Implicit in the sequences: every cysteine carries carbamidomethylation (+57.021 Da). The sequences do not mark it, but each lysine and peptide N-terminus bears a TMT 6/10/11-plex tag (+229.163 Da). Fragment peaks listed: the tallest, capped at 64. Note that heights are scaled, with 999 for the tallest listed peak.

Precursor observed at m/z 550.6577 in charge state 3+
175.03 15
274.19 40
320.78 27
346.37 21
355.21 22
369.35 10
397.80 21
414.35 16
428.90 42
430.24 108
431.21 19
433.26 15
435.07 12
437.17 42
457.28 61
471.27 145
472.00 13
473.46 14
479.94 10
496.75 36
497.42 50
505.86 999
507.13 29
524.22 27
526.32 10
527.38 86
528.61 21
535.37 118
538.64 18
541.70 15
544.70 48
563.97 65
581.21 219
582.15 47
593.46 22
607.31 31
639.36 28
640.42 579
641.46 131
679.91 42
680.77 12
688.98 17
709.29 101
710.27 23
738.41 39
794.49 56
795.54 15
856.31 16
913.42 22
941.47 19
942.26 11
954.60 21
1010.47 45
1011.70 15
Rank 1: LALLPGFQGSYVR
Estimated confidence: almost certain
Modifications: only the fixed ones | Theoretical neutral mass: 1648.9504 Da | Error: +0.5 ppm | Share of listed intensity explained: 84% | Bond coverage: 10 of 12 | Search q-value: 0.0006 | Observed mass: 1648.951 Da | Order not fixed by the main ion series: L1-L3
Peak labels: y2 = 274.19, y3 = 437.17, y4 = 524.22, y5 = 581.21, y6 = 709.29, y6^2 = 355.21, y7^2 = 428.90, y8 = 913.42, y8^2 = 457.28, y9 = 1010.47, y9^2 = 505.86, b3 = 527.38, b4 = 640.42, b6 = 794.49, b6^2 = 397.80, b7^2 = 471.27, b8^2 = 535.37, b9^2 = 563.97, b10^2 = 607.31, b12^2 = 738.41, y4-NH3 = 507.13, y9-H2O^2 = 496.75, b11-H2O^2 = 679.91, y5 iso1 = 582.15, b4 iso1 = 641.46, y6 iso1 = 710.27, b6 iso1 = 795.54

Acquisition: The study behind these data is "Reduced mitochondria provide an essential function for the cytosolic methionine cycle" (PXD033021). The biological material was derived from Paratrimastix pyriformis. Sample conditions: material: cells; tmt channels: differential centrifugation subcellular fractions (LOPIT). The protease used was trypsin. Acquisition: CID on Orbitrap Fusion. Fragment m/z values are accurate only to about 0.5.